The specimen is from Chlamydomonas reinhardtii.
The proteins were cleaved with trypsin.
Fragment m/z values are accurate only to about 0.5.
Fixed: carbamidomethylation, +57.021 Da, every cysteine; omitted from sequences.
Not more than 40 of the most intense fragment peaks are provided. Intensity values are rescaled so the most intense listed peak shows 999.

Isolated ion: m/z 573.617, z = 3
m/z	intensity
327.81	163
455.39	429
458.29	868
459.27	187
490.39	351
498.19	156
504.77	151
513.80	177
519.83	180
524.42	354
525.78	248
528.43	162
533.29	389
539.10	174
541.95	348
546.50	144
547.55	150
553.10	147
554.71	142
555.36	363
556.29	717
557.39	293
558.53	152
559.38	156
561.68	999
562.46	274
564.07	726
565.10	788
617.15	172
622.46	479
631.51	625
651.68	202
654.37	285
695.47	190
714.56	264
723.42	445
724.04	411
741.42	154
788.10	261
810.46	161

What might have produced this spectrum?
GSEGSGHPTPTGPVPVSR
Match probability: 99%

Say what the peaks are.
y6²⁺ 327.81 | y9²⁺ 455.39 | y4 458.29 | y4 M+1 459.27 | b11²⁺ 504.77 | y16³⁺ 525.78 | b12²⁺ 533.29 | y11²⁺ or y17³⁺ 554.71 | b14²⁺ 631.51 | y13²⁺ 651.68 | y6 654.37 | y15²⁺ 723.42 | y16²⁺ 788.10 | b9 810.46

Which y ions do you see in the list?
y4, y6, y9, y13, y15 and y16.

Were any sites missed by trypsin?
Zero.